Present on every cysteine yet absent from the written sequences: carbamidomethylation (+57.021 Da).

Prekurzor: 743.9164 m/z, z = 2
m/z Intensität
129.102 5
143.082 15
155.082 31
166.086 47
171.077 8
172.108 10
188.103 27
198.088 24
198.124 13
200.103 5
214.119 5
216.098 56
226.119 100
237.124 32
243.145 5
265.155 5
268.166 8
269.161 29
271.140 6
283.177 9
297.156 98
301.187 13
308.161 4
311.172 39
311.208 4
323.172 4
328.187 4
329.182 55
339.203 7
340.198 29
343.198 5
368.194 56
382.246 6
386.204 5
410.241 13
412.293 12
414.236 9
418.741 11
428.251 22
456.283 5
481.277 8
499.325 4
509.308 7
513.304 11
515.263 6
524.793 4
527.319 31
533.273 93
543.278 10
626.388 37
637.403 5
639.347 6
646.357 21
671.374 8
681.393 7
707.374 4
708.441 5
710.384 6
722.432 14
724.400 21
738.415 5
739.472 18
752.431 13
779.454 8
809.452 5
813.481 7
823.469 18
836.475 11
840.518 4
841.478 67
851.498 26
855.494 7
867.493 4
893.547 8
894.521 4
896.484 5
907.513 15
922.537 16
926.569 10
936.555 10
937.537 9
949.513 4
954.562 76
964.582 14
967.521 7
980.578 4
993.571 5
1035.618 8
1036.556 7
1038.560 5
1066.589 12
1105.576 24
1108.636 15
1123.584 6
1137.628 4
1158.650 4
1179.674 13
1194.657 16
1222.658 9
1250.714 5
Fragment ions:
143.082	internal-AA
155.082	internal-PG
166.086	y1
188.103	a2
198.088	b2-H2O
200.103	internal-GAA
214.119	internal-AAA
216.098	b2
226.119	internal-PGA
237.124	y2
268.166	internal-LPG
271.140	internal-GAAA
297.156	internal-PGAA
301.187	a3
308.161	y3
311.172	b3-H2O
328.187	internal-IVD
329.182	b3
339.203	internal-LPGA
343.198	internal-VDK
368.194	internal-PGAAA
410.241	b4-H2O
412.293	internal-KAVL
414.236	internal-VDKA
428.251	b4
456.283	internal-IVDK
533.273	y6
543.278	b5
646.357	y7
671.374	b6
724.400	b7-H2O
813.481	a8
823.469	b8-H2O
841.478	b8
926.569	a9
936.555	b9-H2O
937.537	b9-NH3
954.562	b9
1108.636	b11
1158.650	y12
1179.674	b12
1250.714	b13
First choice: NTIVDKAVLPGAAAF
Est. probability: 0.99
Chemical formula: C68H111N17O20 | Precursor error: -0.6 ppm | Explained intensity: 65% | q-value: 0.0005 | Source protein: T-complex protein 1 subunit zeta (cct-6, P46550) | Location: 404-418 | Protein's organism: Caenorhabditis elegans | Order not fixed by the main ion series: N1-T2, A7-V8, P10-G11

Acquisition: The sample was sourced from Caenorhabditis elegans. Conditions of this sample: strain: syp-4::ha(ie29); gfp::cosa-1(meIs8); genotype: HA-tagged SYP-4, GFP-tagged COSA-1; material: meiotic nuclei from germline; time: young adult (48 hours after L1); medium: peptone-enriched nematode growth medium with E. coli OP50; treatment: bait: anti-HA antibody (SYP-4::HA); extract: anti-HA immunoprecipitation, in-gel digestion. Proteolysis was carried out with chymotrypsin.